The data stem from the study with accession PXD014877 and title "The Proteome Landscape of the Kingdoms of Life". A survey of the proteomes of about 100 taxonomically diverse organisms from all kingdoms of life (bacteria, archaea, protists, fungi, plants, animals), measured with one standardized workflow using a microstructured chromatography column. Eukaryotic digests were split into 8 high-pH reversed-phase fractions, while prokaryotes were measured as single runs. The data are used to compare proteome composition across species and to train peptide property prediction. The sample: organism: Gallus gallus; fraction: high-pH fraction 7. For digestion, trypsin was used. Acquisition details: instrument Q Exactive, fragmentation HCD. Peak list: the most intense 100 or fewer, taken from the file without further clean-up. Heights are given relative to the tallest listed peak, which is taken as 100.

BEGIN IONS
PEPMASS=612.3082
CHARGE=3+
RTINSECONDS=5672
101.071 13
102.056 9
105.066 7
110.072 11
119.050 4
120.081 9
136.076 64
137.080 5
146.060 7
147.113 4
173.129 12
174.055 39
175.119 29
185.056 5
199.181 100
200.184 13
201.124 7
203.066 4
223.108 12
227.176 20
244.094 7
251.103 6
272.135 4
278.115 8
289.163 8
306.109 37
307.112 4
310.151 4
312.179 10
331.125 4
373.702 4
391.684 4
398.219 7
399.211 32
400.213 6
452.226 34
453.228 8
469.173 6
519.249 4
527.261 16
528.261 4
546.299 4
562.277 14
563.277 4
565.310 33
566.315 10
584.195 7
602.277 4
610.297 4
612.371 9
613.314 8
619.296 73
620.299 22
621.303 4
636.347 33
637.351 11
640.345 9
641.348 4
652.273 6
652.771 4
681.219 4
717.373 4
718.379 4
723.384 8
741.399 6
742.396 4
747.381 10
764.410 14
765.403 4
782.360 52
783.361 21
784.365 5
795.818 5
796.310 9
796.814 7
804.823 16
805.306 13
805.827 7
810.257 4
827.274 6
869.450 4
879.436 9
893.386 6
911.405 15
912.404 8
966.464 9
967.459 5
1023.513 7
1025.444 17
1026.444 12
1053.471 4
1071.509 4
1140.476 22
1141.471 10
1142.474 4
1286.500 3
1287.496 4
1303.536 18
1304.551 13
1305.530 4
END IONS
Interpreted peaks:
136.076 → imm Y
452.226 → y3
636.347 → y5
565.310 → y4
175.119 → y1
527.261 → b4
764.410 → y6
101.071 → imm Q
110.072 → imm H
637.351 → y5 isotope
566.315 → y4 isotope
747.381 → y6-NH3
120.081 → imm F
640.345 → b5
102.056 → imm E
966.464 → y8
879.436 → y7
723.384 → b6-H2O
289.163 → y2
453.228 → y3 isotope
398.219 → b3
741.399 → b6
137.080 → imm Y isotope
967.459 → y8 isotope
1071.509 → b9
869.450 → b7
528.261 → b4 isotope
641.348 → b5 isotope
742.396 → b6 isotope
272.135 → y2-NH3
331.125 → QSD internal
First choice: IFHELTQSDQALYNR, 0.99
Modified residues: none
Calculated monoisotopic mass: 1833.9010 Da
Mass error: +1.0 ppm
Bond coverage: 12 of 14
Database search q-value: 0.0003
Precursor neutral mass: 1833.903 Da
Residues the ladder does not order: I1-H3